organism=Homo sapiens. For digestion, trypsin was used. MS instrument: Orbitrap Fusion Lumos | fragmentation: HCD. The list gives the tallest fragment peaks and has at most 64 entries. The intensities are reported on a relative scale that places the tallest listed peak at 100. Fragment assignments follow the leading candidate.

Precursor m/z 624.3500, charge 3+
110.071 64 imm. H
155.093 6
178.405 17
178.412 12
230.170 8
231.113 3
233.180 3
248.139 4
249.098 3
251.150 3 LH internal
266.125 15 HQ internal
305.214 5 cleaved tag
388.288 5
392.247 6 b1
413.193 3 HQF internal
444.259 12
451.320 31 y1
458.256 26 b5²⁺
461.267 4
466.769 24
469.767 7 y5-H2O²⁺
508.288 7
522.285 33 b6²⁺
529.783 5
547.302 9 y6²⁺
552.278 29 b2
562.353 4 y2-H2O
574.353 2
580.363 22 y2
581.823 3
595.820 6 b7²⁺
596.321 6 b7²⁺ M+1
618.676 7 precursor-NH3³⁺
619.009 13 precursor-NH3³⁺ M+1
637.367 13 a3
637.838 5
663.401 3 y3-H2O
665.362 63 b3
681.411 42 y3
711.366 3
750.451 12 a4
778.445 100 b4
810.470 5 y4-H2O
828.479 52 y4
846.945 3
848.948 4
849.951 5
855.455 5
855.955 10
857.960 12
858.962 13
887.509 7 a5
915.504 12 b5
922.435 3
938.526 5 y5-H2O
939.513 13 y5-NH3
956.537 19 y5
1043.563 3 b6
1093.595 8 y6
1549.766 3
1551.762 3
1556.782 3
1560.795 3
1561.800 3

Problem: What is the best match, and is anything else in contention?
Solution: [+304.2071]-SC[+57.0215]LLHQFTEK[+304.2071]
Chance of being right: 99%
Other possibilities: none

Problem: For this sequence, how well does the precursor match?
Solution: Compared with the calculated m/z (624.3495), the error amounts to +0.7 ppm.

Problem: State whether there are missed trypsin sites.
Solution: No, none.

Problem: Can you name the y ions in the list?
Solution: y1, y2, y3, y4, y5 and y6.